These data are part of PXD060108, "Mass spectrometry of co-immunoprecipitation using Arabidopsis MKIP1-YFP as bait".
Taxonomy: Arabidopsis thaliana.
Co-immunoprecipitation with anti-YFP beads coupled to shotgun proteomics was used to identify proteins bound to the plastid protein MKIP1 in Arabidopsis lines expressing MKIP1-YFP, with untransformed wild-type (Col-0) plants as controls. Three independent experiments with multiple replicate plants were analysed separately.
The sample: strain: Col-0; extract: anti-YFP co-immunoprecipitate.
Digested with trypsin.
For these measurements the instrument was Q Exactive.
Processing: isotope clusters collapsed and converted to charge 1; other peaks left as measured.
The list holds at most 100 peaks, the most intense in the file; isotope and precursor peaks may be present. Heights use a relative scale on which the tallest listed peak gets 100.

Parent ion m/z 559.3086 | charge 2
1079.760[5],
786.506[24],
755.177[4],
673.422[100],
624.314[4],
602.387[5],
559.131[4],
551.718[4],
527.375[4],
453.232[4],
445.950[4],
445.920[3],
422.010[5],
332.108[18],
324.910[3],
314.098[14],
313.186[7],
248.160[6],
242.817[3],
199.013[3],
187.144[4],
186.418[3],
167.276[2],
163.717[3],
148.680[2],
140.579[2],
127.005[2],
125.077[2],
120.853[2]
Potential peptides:
1) DDTIAQILTK, probable
Modified residues: none | Formula: C48H84N12O18 | Matched intensity: 70% | Backbone bonds with an ion: 4 of 9 | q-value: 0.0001
Annotated peaks: 673.422 = y6, 786.506 = y7, 332.108 = b3, 314.098 = b3-H2O, 313.186 = IAQ internal, 248.160 = y2, 602.387 = y5